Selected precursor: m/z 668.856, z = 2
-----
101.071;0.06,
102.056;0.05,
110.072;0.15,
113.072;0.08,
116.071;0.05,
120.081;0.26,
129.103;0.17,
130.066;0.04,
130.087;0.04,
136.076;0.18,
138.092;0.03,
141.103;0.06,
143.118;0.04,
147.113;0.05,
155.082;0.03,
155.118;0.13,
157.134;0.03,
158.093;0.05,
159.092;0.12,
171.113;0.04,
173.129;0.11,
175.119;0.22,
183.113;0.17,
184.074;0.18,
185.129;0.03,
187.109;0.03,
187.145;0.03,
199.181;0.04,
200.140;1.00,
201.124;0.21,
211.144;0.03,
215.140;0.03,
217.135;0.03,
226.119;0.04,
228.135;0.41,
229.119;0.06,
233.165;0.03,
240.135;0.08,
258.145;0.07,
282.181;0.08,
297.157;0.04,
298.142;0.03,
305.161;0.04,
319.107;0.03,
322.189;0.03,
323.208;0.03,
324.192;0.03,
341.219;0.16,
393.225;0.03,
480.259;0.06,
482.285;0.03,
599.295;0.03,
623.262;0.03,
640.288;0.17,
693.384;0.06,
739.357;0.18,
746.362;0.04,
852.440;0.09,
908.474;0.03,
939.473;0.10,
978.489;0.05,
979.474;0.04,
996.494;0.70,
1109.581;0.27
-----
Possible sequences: {"NLIGSLVC[+57.0215]SAFR": 0.99}
Modifications: carbamidomethylation on C8 | Formula: C58H97N17O17S | Calculated mass: 1335.6969 Da | Backbone bonds with an ion: 10 of 11 | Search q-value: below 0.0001 | From protein: Velvet domain-containing protein (NCU02775, Q7SE19) | Protein positions: 346-357 | Taxon: Neurospora crassa | Order taken from the database: N1-L2
Ions assigned:
-----
101.071;0.06 ?,
102.056;0.05 ?,
110.072;0.15 ?,
113.072;0.08 ?,
116.071;0.05 ?,
120.081;0.26 immonium F,
129.103;0.17 ?,
130.066;0.04 ?,
130.087;0.04 ?,
136.076;0.18 ?,
138.092;0.03 ?,
141.103;0.06 ?,
143.118;0.04 int. IG-CO,
147.113;0.05 ?,
155.082;0.03 ?,
155.118;0.13 ?,
157.134;0.03 ?,
158.093;0.05 y(1)-NH3,
159.092;0.12 ?,
171.113;0.04 int. IG,
173.129;0.11 int. SL-CO,
175.119;0.22 y(1),
183.113;0.17 int. SL-H2O,
184.074;0.18 ?,
185.129;0.03 ?,
187.109;0.03 ?,
187.145;0.03 ?,
199.181;0.04 ?,
200.140;1.00 a(2),
201.124;0.21 int. SL,
211.144;0.03 ?,
215.140;0.03 ?,
217.135;0.03 ?,
226.119;0.04 ?,
228.135;0.41 b(2),
229.119;0.06 ?,
233.165;0.03 ?,
240.135;0.08 int. IGS-H2O,
258.145;0.07 int. IGS,
282.181;0.08 ?,
297.157;0.04 ?,
298.142;0.03 ?,
305.161;0.04 y(2)-NH3,
319.107;0.03 int. C[+57.0215]SA,
322.189;0.03 y(2),
323.208;0.03 b(3)-H2O,
324.192;0.03 b(3)-NH3,
341.219;0.16 b(3),
393.225;0.03 y(3),
480.259;0.06 y(4),
482.285;0.03 ?,
599.295;0.03 ?,
623.262;0.03 y(5)-NH3,
640.288;0.17 y(5),
693.384;0.06 ?,
739.357;0.18 y(6),
746.362;0.04 ?,
852.440;0.09 y(7),
908.474;0.03 ?,
939.473;0.10 y(8),
978.489;0.05 y(9)-H2O,
979.474;0.04 y(9)-NH3,
996.494;0.70 y(9),
1109.581;0.27 y(10)
-----

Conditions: Organism of origin: Neurospora crassa. Sample conditions: strain: FGSC 2489; genotype: wild type; medium: Vogel's salts, pre-grown on 2% sucrose; treatment: D-galacturonic acid + L-rhamnose; dose: 1 mM each; time: 2 minute. Peptides were produced with trypsin as the protease. Which instrument? Q Exactive.